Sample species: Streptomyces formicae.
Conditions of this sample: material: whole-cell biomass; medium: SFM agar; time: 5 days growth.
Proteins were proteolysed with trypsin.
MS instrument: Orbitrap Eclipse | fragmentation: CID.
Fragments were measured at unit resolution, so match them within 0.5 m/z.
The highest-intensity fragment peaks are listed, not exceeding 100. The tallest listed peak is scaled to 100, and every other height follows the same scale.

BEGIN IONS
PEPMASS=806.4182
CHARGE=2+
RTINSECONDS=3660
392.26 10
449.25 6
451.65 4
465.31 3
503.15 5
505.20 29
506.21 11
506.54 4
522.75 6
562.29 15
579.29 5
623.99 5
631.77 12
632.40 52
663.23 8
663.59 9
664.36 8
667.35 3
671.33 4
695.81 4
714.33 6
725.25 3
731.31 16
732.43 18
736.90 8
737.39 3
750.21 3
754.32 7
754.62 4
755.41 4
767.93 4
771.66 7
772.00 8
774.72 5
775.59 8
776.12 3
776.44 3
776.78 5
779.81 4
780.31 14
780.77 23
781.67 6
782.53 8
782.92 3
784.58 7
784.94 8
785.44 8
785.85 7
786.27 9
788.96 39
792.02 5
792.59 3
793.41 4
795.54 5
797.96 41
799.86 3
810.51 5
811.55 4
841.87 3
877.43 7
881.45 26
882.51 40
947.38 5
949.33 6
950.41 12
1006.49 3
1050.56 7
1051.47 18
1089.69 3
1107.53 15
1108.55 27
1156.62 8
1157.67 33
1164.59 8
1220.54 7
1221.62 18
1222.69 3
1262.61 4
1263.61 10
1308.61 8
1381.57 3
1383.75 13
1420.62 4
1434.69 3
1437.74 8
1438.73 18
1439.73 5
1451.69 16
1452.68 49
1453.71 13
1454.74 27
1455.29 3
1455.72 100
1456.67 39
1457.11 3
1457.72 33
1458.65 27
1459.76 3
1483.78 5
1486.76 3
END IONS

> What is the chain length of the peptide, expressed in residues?
Residue count: 13.

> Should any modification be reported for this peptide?
Yes. To report: a TMTpro tag on the N-terminus.

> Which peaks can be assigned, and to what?
505.20  y5
881.45  b6
1221.62  b10
731.31  y7
1107.53  b8
562.29  b3
506.21  y5 iso1
392.26  b1
663.23  b4
1164.59  b9
782.53  a5
1437.74  b12
1308.61  b11
1220.54  y12
714.33  y7-NH3
949.33  y9
449.25  b2
810.51  b5
1222.69  b10 iso1

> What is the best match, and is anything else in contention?
[TMTpro]-SGLTFAPEGGSER (confidence 0.99)

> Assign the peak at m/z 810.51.
Peak at m/z 810.51, assigned b5: the first 5 residues (SGLTF), charge 1+.

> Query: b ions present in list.
b1, b2, b3, b4, b5, b6, b8, b9, b10, b11 and b12.

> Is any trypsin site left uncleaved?
Zero missed sites.